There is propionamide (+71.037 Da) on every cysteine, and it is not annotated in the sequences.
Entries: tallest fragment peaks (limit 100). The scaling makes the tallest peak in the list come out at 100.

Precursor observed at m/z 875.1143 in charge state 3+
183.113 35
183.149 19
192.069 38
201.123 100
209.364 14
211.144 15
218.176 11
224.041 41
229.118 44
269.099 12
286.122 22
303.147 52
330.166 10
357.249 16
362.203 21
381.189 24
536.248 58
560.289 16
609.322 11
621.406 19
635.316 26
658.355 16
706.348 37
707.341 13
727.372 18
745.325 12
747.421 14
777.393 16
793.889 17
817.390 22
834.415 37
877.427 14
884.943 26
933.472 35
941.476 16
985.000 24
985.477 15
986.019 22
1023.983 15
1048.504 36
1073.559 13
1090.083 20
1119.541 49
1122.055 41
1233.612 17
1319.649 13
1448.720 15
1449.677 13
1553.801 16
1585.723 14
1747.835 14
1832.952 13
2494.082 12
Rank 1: DITDPLSLNTCTDEAHVVLASPLK, 0.90
Modified residues: only the fixed ones
Calculated mass: 2622.3211 Da
Mass error: -0.0 ppm
Share of listed intensity explained: 23%
Cleavages seen: 8 of 23
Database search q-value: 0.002
Source protein: 7SK snRNA methylphosphate capping enzyme (Mepce, Q8K3A9)
Measured neutral mass: 2622.321 Da
Matched peaks:
- a2, 201.123
- b2, 229.118
- b3, 330.166
- y3, 357.249
- y14^2, 777.393
- y16^2, 884.943
- y17^2, 941.476
- y18^2, 985.000
- y20^2, 1090.083
- y14, 1553.801

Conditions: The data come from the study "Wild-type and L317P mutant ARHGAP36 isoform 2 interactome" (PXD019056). The sample analysed here came from Mus musculus. Cleaved with trypsin.